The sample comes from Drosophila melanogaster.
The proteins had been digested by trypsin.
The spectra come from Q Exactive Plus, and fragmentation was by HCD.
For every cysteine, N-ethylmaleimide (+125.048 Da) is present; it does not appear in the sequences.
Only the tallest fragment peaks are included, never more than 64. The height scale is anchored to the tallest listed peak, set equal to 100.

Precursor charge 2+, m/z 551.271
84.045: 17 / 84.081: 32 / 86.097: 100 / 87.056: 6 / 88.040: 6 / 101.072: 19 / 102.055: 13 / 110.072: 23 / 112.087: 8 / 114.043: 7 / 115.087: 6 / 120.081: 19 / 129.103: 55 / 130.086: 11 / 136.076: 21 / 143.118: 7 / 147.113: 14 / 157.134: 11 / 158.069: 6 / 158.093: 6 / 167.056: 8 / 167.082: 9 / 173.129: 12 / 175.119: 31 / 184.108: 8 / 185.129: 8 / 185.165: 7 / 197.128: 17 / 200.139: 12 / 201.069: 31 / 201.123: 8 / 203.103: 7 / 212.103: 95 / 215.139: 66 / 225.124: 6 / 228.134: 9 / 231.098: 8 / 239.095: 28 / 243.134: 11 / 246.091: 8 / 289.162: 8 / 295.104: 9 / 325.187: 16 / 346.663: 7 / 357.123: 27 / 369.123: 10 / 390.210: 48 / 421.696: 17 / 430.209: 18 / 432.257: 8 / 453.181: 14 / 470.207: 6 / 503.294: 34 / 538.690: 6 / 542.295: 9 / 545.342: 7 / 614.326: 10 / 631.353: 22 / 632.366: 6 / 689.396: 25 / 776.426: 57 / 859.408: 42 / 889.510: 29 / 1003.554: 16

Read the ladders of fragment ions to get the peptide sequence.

With a charge of 2+, the precursor at m/z 551.271 amounts to 1100.527 Da as a neutral molecule.

From a start of water plus a proton (19.018), the y ions read from the C-terminal end:
y1 175.119: +156.101 = R
y2 289.162: +114.043 = N
y3 390.210: +101.048 = T
y4 503.294: +113.084 = L/I
y5 631.353: +128.059 = Q
y6 859.408: +228.055 = C(+125.05)
Last y -> MH+ (whole peptide): 242.13 = tentatively E + L/I, or K + N, order unknown

So far the sequence reads {242.13}CQLTNR, with masses in place of the unread parts. L = Leu or Ile.

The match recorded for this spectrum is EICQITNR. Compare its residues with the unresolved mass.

EI weighs 242.127, for the gap of 242.13.
Whole peptide: calculated 1100.528 Da, measured 1100.527.

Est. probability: 99%
Fragment ions: {"y1": 175.119, "y2": 289.162, "y3": 390.210, "y4": 503.294, "y5": 631.353, "y6": 859.408, "y6++": 430.209, "b2": 243.134, "y1-NH3": 158.093, "y5-NH3": 614.326, "y6-NH3++": 421.696, "b2-H2O": 225.124, "b3-H2O": 453.181, "a1": 102.055, "a2": 215.139, "int. ICQ": 470.207, "Imm-E-H2O": 84.045, "Imm-L/I": 86.097, "Imm-N": 87.056, "Imm-Q": 101.072, "Imm-R-NH3": 112.087}